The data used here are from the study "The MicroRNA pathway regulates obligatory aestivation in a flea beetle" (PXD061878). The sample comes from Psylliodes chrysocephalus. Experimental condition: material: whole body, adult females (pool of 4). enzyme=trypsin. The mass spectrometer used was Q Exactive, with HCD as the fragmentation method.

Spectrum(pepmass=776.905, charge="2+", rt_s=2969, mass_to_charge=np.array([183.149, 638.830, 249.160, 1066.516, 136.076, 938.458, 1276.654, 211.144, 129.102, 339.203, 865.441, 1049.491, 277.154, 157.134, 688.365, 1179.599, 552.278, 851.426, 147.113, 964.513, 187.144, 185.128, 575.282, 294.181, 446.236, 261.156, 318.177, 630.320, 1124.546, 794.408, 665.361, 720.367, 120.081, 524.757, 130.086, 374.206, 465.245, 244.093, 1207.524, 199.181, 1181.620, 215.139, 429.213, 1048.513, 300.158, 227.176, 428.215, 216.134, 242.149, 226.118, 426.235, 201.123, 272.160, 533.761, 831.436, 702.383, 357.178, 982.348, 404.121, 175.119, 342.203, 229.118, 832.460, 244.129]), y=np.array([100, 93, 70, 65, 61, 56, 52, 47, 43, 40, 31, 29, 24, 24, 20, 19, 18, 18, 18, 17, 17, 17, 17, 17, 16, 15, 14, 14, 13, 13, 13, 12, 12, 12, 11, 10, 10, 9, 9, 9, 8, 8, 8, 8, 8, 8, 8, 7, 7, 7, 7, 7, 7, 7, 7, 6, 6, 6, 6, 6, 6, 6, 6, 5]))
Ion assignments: y1+ = 147.113, y2+ = 261.156, y3+ = 318.177, y4+ = 446.236, y5+ = 575.282, y6+ = 688.365, y7+ = 851.426, y8+ = 938.458, y9+ = 1066.516, y9++ = 533.761, y10+ = 1179.599, y11+ = 1276.654, y11++ = 638.830, y12++ = 720.367, b2+ = 277.154, b3+ = 374.206, b6+ = 702.383, b7+ = 865.441, y1-H2O+ = 129.102, y1-NH3+ = 130.086, y2-NH3+ = 244.129, y4-NH3+ = 429.213, y9-H2O+ = 1048.513, y9-NH3+ = 1049.491, y9-H2O++ = 524.757, y11-NH3++ = 630.320, a2+ = 249.160, internal-PI-CO = 183.149, internal-PI = 211.144, internal-IQ = 242.149, internal-PIQ = 339.203, internal-PIQS = 426.235, Imm-Y = 136.076
Best match: LYPIQSYLEQGNK
Confidence: 0.99
PTMs: none; Formula: C71H109N17O22; Calculated monoisotopic mass: 1551.7933 Da; Explained intensity: 75%; Cleavages seen: 12 of 12; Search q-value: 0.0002; From protein: Carboxylic ester hydrolase (PSYICH_LOCUS8688, A0A9P0CQY3); Position in protein: 561-573; Protein's organism: Psylliodes chrysocephalus; Residues whose order the peaks leave open: none
Looks chimeric with: ALDQC[Carbamidomethyl]VAELSGFNK, 2+, precursor 776.38. Ions: b2+ = 185.128, b3+ = 300.158, b4+ = 428.215, y4+ = 465.245, y5+ = 552.278, y6+ = 665.361, y7+ = 794.408, y9+ = 964.513, y10+ = 1124.546